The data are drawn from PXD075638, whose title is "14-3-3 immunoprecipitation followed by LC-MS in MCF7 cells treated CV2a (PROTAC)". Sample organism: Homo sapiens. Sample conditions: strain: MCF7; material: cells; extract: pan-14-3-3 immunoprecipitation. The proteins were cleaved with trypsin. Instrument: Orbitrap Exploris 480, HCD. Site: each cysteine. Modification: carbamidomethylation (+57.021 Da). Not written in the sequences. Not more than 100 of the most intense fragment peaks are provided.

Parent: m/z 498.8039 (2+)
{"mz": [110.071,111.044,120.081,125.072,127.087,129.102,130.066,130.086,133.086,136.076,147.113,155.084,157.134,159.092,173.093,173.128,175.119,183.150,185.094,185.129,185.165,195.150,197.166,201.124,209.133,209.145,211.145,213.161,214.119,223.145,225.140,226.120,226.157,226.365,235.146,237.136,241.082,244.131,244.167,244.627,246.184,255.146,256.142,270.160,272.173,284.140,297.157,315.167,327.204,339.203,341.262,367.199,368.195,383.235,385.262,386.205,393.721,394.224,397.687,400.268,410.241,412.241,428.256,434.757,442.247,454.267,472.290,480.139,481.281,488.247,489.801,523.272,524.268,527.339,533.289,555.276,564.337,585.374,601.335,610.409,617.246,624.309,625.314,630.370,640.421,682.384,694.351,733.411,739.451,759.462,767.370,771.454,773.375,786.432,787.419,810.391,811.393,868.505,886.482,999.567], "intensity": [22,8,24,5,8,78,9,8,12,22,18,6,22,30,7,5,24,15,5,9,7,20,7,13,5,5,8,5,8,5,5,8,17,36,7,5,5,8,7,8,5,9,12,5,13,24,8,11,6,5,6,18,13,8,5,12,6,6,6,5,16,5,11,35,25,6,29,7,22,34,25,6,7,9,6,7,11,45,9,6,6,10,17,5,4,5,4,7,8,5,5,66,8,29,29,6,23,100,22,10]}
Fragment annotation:
175.119	y1 +R
272.173	y2 +P
385.262	y3 +L
472.290	y4 +S
585.374	y5 +I
771.454	y6 +W
868.505	y7 +P
434.757	y7^2
226.157	b2 +KP
412.241	b3 +W
255.146	y2-NH3
394.224	b3-H2O
489.801	precursor-H2O^2
159.092	imm(W)
Top candidate: KPWISLPR
Estimated probability: 0.99
Elemental formula: C48H77N13O10 | Calculated mass: 995.5916 Da | Mass error: +1.6 ppm | Backbone bonds with an ion: 7 of 7 | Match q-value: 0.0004 | Peptide ends: one end was not made by the enzyme | Stretches of unproven order: none